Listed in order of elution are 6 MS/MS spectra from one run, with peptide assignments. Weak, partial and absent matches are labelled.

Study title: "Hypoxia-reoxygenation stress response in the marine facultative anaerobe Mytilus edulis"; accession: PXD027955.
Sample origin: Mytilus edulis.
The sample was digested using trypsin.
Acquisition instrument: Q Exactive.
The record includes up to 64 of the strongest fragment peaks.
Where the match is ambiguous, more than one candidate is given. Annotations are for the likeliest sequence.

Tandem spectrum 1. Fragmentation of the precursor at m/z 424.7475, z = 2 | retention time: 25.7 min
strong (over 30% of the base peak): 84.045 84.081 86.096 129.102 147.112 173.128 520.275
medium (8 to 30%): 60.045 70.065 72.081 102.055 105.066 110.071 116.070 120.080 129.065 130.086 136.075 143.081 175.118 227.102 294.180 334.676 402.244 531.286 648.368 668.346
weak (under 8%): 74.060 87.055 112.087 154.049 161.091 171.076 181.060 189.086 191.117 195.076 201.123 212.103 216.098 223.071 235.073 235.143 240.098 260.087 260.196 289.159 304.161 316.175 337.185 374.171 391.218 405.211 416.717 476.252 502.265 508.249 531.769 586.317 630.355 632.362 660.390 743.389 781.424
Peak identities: none
Likeliest peptide: none found

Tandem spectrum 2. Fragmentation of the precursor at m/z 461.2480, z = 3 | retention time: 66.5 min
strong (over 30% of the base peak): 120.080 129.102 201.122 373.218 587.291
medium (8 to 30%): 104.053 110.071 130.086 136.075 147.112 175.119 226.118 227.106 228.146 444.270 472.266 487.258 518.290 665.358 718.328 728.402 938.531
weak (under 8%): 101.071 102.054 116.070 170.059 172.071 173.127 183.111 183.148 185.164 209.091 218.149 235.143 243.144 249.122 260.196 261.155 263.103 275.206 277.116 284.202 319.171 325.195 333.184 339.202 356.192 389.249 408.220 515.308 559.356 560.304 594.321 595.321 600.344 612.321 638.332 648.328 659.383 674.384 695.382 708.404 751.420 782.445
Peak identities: none
Likeliest peptide: no peptide assigned

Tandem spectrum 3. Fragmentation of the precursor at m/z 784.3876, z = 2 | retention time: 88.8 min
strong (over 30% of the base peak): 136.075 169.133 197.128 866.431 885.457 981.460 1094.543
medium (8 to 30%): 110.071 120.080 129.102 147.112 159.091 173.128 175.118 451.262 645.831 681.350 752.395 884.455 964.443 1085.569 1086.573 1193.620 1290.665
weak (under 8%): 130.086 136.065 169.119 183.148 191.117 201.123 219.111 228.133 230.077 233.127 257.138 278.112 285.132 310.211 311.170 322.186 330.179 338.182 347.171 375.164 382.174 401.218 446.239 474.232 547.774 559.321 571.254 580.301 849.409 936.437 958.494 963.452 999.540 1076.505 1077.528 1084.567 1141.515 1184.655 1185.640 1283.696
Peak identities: none
Likeliest peptide: no peptide assigned

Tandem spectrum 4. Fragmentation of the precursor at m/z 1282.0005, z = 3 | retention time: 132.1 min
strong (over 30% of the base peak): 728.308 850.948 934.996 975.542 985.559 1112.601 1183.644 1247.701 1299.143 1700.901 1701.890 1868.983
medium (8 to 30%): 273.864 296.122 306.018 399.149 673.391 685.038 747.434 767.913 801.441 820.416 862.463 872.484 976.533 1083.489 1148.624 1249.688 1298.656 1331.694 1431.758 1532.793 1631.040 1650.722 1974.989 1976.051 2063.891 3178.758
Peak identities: none
Likeliest peptide: no peptide assigned
Several fragments fit a peptide of similar m/z: KGSITSVQAIYVPADDLTDPAPATTFAHLDATTVLSR (3+), giving 673.39: b7, 747.43: y7, 801.44: b8, 862.46: y8, 872.48: b9, 975.54: y9, 1112.60: y10, 1148.62: b11, 1183.64: y11, 1247.70: b12, 1431.76: y13, 1700.90: y16, 1868.98: y18, 1974.99: b19

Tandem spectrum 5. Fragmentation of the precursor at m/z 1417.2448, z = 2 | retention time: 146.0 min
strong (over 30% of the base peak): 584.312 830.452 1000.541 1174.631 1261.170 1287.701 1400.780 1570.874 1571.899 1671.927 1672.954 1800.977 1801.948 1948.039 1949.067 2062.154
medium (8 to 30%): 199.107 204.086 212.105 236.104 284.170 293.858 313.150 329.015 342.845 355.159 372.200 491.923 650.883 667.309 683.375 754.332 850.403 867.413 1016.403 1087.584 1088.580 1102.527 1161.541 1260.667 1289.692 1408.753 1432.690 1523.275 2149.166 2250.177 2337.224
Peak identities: none
Likeliest peptide: unknown

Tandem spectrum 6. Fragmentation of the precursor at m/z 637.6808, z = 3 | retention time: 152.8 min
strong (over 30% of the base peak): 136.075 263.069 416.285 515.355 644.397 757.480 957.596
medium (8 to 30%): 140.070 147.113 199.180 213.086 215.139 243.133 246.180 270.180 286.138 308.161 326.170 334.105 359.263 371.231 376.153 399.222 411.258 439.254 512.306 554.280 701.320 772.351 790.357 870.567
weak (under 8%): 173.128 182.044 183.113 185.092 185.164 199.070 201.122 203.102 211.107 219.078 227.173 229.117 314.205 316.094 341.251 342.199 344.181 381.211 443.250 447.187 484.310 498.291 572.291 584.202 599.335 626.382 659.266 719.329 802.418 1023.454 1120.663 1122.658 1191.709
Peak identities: none
Likeliest peptide: unassigned
Several fragments fit a peptide of similar m/z: ETLIDM[+15.9949]AYSLIEVGLVK (3+), giving 147.11: y1, 246.18: y2, 344.18: b3, 359.26: y3, 416.29: y4, 515.36: y5, 572.29: b5, 644.40: y6, 719.33: b6, 757.48: y7, 870.57: y8, 957.60: y9, 1120.66: y10